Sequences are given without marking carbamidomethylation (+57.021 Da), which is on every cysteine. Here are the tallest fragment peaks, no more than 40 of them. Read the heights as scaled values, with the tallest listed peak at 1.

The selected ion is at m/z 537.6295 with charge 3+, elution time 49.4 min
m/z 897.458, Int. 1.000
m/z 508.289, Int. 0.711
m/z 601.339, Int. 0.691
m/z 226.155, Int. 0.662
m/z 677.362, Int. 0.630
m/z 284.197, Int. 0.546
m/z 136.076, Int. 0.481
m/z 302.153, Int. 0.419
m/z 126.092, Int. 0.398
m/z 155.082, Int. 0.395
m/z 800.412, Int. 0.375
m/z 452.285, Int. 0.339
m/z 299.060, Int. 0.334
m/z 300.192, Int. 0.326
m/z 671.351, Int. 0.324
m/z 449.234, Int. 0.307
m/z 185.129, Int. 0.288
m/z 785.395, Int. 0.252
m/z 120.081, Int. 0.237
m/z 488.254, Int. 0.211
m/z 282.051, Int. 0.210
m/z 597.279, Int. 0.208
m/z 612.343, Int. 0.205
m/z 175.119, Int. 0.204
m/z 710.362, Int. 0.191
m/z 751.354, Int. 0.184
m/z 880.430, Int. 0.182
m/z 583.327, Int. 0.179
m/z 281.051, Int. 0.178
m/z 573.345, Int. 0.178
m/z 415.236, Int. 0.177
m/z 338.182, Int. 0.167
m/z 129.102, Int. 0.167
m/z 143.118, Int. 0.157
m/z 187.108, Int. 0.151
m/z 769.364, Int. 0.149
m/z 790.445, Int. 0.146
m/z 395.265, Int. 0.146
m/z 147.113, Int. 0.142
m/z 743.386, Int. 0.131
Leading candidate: (ac)-KMSVIIPGMTLNHK
Certainty: very strong
Other candidates: none
PTMs: acetylation on the N-terminus
Chemical formula: C71H123N19O19S2
Calculated mass: 1609.8684 Da
Cleavages seen: 8 of 13
Protein match: Tubby-related protein 3 (TULP3, O75386)
Location: 320-333
Protein's organism: Homo sapiens
Annotated peaks: [(129.102, "y1-H2O"), (143.118, "a1"), (147.113, "y1"), (300.192, "internal-SVI"), (302.153, "b2"), (449.234, "y8++"), (488.254, "b4"), (573.345, "a5"), (583.327, "b5-H2O"), (601.339, "b5"), (612.343, "y5"), (743.386, "y6"), (800.412, "y7"), (880.430, "y8-NH3"), (897.458, "y8")]

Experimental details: Sample organism: Homo sapiens. Peptides were produced with trypsin as the protease. Fragmentation used: HCD.